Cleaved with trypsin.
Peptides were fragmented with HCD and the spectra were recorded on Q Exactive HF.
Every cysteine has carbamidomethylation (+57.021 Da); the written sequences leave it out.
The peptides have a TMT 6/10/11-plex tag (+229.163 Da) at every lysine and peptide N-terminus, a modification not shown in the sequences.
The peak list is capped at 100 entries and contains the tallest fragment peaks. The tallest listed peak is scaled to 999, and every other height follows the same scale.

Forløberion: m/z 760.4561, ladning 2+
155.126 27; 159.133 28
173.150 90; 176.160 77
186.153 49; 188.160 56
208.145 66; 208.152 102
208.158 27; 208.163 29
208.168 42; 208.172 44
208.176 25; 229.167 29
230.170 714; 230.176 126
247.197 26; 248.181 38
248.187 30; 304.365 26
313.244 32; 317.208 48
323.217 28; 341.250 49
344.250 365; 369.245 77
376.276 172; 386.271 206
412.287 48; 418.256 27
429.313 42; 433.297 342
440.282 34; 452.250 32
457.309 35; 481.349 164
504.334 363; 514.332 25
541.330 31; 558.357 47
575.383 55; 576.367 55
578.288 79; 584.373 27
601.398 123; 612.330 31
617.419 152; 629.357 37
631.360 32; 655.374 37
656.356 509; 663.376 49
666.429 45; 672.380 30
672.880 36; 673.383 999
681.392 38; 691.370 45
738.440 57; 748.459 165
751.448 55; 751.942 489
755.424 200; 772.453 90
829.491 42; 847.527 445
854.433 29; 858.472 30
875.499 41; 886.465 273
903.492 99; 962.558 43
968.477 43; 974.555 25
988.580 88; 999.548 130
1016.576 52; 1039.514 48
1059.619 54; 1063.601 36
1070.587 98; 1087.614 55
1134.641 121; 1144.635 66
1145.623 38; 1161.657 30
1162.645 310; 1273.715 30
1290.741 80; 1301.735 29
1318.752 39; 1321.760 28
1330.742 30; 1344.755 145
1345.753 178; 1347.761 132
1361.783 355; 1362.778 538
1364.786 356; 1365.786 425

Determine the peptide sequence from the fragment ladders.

A precursor at m/z 760.4561 with charge 2+ means a neutral mass of 1518.898 Da.

Series: y; read from: C-terminus; start: water plus a proton (19.018):
y1 376.276: +357.258 = K(+229.16)
y2 433.297: +57.021 = G
y3 504.334: +71.037 = A
y4 617.419: +113.085 = L/I
y5 748.459: +131.040 = M
y6 847.527: +99.068 = V
y7 962.558: +115.031 = D
y8 1063.601: +101.043 = T
y9 1134.641: +71.040 = A
From the last y ion up to MH+: 385.26 = R with the terminal +229.16

b series, N-terminal residue first, counted from a proton (1.007):
b1 386.271: +385.264 = R with the terminal +229.16
b2 457.309: +71.038 = A
b3 558.357: +101.048 = T
b4 673.383: +115.026 = D
b5 772.453: +99.070 = V
b6 903.492: +131.039 = M
b7 1016.576: +113.084 = L/I
b8 1087.614: +71.038 = A
b9 1144.635: +57.021 = G
Difference between MH+ less water and the last b ion: 357.26 = K(+229.16)

The peptide matched here is RATDVMIAGK; its mass is calculated as 1518.896 Da. The steps do not tell L from I, so the letters chosen there are not shown by the ladders.

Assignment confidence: near certain, 99%
Interpreted peaks:
  230.170 cleaved tag
  376.276 y1+
  386.271 b1+
  429.313 a2+
  433.297 y2+
  440.282 b2-NH3+
  452.250 b6++
  457.309 b2+
  504.334 y3+
  541.330 b3-NH3+
  558.357 b3+
  617.419 y4+
  655.374 b4-H2O+
  656.356 b4-NH3+
  673.383 b4+
  748.459 y5+
  751.448 prec-H2O++
  751.942 prec-NH3++
  755.424 b5-NH3+
  772.453 b5+
  847.527 y6+
  875.499 a6+
  886.465 b6-NH3+
  903.492 b6+
  962.558 y7+
  988.580 a7+
  999.548 b7-NH3+
  1016.576 b7+
  1059.619 a8+
  1063.601 y8+
  1070.587 b8-NH3+
  1087.614 b8+
  1134.641 y9+
  1144.635 b9+